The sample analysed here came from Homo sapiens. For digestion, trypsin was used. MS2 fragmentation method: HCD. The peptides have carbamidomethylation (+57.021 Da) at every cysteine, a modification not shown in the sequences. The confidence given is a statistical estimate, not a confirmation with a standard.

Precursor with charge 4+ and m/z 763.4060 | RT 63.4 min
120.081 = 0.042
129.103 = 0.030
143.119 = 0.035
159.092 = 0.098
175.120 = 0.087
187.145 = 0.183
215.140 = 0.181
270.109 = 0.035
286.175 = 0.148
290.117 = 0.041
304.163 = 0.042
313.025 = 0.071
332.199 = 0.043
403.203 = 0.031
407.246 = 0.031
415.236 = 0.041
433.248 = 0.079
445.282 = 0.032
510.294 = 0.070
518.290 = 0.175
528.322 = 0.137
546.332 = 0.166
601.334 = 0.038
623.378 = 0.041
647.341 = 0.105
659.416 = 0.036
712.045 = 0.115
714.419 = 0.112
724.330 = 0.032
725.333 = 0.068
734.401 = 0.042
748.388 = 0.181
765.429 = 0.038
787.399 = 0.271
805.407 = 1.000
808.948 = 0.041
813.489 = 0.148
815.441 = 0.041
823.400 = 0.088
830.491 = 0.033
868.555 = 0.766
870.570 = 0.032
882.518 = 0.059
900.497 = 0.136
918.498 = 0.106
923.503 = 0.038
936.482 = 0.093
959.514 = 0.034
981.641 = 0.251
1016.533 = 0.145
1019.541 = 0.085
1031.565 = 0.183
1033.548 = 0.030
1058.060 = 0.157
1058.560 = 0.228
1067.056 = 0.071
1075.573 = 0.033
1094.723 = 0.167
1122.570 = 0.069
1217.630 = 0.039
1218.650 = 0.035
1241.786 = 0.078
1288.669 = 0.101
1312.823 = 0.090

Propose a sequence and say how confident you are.
1. TERTIIVSMWAKISTQADTIGTETLER (confidence 99%)

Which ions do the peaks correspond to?
159.092 imm(W) | 175.120 y1 | 187.145 int(TI-CO) | 215.140 int(TI) | 304.163 y2 | 403.203 y7²⁺ | 407.246 b7²⁺ | 518.290 y4 | 601.334 b5 | 647.341 y5 | 714.419 b6 | 748.388 y6 | 765.429 b13²⁺ | 787.399 y7-H2O | 805.407 y7 | 808.948 b14²⁺ | 813.489 b7 | 882.518 b8-H2O | 918.498 y8 | 923.503 b16²⁺ | 959.514 b26³⁺ | 1016.533 b18²⁺ | 1019.541 y9 | 1031.565 b9 | 1058.060 b19-H2O²⁺ | 1058.560 b19-NH3²⁺ | 1067.056 b19²⁺ | 1217.630 b10 | 1288.669 b11

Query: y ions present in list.
y1, y2, y4, y5, y6, y7, y8 and y9.

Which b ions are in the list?
b5, b6, b7, b9, b10, b11, b13, b14, b16, b18, b19 and b26.

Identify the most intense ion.
The peak at m/z 805.407 belongs to y7, i.e. the last 7 residues (GTETLER), charge 1+.

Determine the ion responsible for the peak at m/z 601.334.
The peak at m/z 601.334 is b5: the first 5 residues (TERTI), charge 1+.